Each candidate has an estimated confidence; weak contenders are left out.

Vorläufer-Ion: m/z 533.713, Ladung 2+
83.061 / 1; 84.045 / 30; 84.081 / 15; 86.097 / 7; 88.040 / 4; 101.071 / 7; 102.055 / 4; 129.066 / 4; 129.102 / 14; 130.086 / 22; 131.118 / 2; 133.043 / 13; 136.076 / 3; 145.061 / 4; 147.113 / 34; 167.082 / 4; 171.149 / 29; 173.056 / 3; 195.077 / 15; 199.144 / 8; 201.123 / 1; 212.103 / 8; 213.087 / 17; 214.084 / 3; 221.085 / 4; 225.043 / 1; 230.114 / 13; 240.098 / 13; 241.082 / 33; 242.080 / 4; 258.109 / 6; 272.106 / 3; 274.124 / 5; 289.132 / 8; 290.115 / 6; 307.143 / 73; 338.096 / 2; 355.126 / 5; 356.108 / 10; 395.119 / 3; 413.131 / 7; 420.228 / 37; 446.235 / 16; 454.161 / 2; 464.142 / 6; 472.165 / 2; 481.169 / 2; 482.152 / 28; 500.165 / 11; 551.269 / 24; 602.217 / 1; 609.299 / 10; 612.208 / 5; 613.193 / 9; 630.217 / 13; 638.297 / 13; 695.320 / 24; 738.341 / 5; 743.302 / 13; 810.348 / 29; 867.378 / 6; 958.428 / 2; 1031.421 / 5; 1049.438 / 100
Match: [-17.0265]-QEDGSM[+15.9949]LC[+57.0215]K (0.99)
Order taken from the database: Q1-E2
Fragment ions: 84.045 [a1] | 84.081 [imm K-NH3] | 86.097 [imm L/I] | 88.040 [imm D] | 101.071 [imm Q] | 102.055 [imm E] | 129.102 [y1-H2O] | 130.086 [y1-NH3] | 133.043 [imm C(cam)] | 147.113 [y1] | 213.087 [a2] | 241.082 [b2] | 289.132 [y2-H2O] | 290.115 [y2-NH3] | 307.143 [y2] | 338.096 [b3-H2O] | 356.108 [b3] | 395.119 [b4-H2O] | 413.131 [b4] | 420.228 [y3] | 472.165 [a5] | 482.152 [b5-H2O] | 500.165 [b5]
Likely co-fragmented peptide: VVEEYPSSR (2+, m/z 533.26): 199.144 [b2] | 446.235 [y4] | 609.299 [y5] | 738.341 [y6] | 867.378 [y7]

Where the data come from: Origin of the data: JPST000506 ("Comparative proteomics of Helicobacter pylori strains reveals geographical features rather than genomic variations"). Recorded for this sample: organism: Helicobacter pylori. Digestion was done with trypsin.